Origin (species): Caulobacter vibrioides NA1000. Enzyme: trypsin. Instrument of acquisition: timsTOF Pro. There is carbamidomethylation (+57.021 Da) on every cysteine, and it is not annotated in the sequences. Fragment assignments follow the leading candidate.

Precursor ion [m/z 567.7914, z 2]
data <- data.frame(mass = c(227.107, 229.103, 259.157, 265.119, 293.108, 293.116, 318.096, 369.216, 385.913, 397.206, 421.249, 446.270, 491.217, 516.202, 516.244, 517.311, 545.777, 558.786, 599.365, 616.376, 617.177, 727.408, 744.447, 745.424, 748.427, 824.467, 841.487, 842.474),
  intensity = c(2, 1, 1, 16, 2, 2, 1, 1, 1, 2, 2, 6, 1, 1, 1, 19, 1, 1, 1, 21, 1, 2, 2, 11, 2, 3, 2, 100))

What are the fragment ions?
- 446.270: y(4)
- 517.311: y(5) +A
- 259.157: y(5)++
- 616.376: y(6) +V
- 745.424: y(7) +Q(deam)
- 842.474: y(8) +P
- 293.116: b(2) +YE
- 727.408: y(7)-H2O
- 824.467: y(8)-H2O
- 265.119: a(2)
- 558.786: precursor-H2O++
- 397.206: internal PQ(deam)VA

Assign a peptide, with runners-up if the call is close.
1. YEPQ(deam)VAALSR | 98%

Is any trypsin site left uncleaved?
Zero.

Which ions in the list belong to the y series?
y4, y5, y6, y7 and y8.